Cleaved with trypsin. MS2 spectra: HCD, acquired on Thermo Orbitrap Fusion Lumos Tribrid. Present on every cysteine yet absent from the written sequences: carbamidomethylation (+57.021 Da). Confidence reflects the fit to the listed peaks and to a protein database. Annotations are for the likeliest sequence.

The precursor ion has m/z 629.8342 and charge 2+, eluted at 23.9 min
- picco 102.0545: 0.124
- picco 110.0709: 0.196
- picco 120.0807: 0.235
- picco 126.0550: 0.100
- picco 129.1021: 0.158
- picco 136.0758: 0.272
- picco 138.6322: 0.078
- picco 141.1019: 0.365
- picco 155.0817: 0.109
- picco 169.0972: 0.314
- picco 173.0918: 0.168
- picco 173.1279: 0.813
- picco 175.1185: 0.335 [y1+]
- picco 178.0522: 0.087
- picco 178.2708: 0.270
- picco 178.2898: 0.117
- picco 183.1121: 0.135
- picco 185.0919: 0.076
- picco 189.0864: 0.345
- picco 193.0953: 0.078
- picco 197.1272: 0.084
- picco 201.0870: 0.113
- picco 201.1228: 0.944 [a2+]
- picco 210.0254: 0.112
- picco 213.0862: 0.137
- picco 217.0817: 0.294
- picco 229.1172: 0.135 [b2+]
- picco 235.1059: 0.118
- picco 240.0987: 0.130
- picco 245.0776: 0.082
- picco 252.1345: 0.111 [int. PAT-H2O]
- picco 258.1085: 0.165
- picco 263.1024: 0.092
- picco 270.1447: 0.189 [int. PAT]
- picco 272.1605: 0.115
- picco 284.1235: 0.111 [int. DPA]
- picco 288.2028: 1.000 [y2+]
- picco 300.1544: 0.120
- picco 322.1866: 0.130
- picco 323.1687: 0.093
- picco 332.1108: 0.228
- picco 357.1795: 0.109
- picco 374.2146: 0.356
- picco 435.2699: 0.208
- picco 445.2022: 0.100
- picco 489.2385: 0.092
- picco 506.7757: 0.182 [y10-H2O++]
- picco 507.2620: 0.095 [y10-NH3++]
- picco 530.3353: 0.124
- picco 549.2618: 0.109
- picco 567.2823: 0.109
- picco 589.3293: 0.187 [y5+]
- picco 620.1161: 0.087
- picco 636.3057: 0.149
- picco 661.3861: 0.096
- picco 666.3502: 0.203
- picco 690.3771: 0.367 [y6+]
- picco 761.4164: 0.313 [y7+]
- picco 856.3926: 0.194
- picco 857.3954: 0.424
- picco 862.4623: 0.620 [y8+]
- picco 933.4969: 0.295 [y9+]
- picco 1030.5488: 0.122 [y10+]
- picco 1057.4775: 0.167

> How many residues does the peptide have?
12 residues.

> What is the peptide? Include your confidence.
IDPATATSVDLR, firm, 99%